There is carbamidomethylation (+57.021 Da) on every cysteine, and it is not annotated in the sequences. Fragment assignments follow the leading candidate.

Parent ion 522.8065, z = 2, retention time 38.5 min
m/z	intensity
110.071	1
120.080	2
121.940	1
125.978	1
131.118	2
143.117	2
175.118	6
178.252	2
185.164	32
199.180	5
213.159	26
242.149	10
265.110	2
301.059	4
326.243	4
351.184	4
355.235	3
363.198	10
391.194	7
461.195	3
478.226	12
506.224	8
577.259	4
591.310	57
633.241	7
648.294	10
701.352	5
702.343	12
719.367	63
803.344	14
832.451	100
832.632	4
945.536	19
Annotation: y1 +R 175.118; y3 +ST 363.198; y4 +D 478.226; y5 +I 591.310; y6 +Q 719.367; y7 +L 832.451; y8 +L 945.536; b2 +VL 213.159; b3 +L 326.243; y4-NH3 461.195; y6-H2O 701.352; y6-NH3 702.343; y6-H2O 2+ 351.184; a2 185.164; int(LQ) 242.149; int(LLQ) 355.235
Best match: VLLQIDSTR [99%]
Calculated mass: 1043.5975 Da
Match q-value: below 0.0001
Residues whose order the peaks leave open: S7-T8

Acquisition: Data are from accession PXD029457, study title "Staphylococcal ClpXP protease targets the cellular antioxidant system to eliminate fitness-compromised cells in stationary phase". Sample organism: Staphylococcus aureus. Protein digestion was performed with trypsin. Instrument | Orbitrap Fusion Lumos.